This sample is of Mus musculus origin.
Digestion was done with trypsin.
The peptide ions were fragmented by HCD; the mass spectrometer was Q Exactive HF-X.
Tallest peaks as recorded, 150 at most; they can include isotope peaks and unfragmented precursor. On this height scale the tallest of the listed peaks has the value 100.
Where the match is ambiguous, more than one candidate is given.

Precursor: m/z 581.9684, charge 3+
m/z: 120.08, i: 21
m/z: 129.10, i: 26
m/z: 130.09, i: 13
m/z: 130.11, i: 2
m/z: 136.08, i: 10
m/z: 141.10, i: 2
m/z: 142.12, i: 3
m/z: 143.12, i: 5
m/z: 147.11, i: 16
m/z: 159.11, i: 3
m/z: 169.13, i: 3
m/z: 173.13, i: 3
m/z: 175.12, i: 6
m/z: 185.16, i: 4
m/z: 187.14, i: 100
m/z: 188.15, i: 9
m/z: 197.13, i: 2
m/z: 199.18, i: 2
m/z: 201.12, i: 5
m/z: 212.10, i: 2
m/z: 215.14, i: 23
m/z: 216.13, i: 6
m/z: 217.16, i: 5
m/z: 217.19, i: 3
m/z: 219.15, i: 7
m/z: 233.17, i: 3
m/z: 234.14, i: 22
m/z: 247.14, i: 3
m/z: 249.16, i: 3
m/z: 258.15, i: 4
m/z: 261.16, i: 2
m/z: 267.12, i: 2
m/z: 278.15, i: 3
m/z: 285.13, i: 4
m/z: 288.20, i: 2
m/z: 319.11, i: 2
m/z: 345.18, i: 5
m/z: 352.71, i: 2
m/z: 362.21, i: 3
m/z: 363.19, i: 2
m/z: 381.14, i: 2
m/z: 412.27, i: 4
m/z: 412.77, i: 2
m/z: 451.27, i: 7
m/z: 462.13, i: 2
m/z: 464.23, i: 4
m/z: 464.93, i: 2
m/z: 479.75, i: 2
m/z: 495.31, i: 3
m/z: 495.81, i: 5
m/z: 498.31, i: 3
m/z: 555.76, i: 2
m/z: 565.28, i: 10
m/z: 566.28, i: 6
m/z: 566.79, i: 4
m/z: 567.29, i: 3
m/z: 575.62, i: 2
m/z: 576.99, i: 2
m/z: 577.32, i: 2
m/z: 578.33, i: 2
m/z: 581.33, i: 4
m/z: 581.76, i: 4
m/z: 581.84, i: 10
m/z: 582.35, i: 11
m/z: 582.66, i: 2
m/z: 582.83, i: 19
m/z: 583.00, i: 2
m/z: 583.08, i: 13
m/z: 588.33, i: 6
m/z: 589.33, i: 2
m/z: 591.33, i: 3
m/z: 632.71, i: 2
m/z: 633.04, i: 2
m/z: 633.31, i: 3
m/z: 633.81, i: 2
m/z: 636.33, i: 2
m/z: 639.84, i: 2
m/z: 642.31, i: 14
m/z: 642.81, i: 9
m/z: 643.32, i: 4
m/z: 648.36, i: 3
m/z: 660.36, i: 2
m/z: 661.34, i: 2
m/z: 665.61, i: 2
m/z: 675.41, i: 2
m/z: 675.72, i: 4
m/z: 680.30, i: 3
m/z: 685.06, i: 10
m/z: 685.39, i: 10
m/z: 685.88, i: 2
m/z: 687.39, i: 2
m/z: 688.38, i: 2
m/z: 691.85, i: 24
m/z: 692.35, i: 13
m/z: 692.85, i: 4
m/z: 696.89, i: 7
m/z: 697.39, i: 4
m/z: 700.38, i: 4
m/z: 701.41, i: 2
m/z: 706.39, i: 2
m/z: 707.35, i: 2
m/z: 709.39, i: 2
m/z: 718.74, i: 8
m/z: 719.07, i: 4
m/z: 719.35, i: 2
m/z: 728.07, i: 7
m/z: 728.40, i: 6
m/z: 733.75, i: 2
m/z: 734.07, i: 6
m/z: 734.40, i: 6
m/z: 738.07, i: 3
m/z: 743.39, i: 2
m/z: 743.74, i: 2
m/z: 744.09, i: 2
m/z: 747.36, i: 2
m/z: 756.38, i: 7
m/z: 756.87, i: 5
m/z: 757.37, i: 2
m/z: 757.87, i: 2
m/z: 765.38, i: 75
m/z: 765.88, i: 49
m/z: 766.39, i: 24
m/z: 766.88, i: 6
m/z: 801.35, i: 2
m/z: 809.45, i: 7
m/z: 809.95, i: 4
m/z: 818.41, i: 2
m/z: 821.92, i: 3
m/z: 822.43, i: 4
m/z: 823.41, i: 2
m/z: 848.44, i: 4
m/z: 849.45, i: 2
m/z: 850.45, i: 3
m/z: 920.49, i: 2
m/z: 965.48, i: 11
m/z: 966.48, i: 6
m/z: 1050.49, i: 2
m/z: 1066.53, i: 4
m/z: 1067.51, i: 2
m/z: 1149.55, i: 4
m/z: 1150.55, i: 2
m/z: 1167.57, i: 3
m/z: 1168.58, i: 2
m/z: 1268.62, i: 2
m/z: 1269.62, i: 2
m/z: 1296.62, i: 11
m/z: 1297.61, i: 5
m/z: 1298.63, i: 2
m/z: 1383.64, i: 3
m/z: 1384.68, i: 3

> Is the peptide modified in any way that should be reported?
No modifications to list.

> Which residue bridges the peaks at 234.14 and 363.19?
Spacing 129.05 -> glutamate (E), residue mass 129.04.

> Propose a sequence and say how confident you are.
TLFVARVNYDTTESK 0.99

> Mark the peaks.
mz,ion
120.08,imm(F)
129.10,y1-H2O
130.09,y1-NH3
130.11,y1-H2O 13C
136.08,imm(Y)
147.11,y1
187.14,a2
188.15,a2 13C
197.13,b2-H2O
215.14,b2
216.13,y2-H2O
219.15,int. FV-CO
233.17,int. LF-CO
234.14,y2
247.14,int. FV
261.16,int. LF
345.18,y3-H2O
362.21,b3
363.19,y3
451.27,b8(2+)
464.23,y4
565.28,y5
566.28,y5 13C
567.29,y5 13C2
633.31,y11-H2O(2+)
633.81,y11-H2O(2+) 13C
642.31,y11(2+)
642.81,y11(2+) 13C
643.32,y11(2+) 13C2
680.30,y6
691.85,y12(2+)
692.35,y12(2+) 13C
692.85,y12(2+) 13C2
747.36,b13-NH3(2+)
756.38,y13-H2O(2+)
765.38,y13(2+)
765.88,y13(2+) 13C
766.39,y13(2+) 13C2
766.88,y13(2+) 13C3
821.92,y14(2+)

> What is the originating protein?
U1 small nuclear ribonucleoprotein 70 kDa (Snrnp70, Q62376), residues 104 to 118.

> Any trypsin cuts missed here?
Missed cleavages: 1; C-terminal to R6.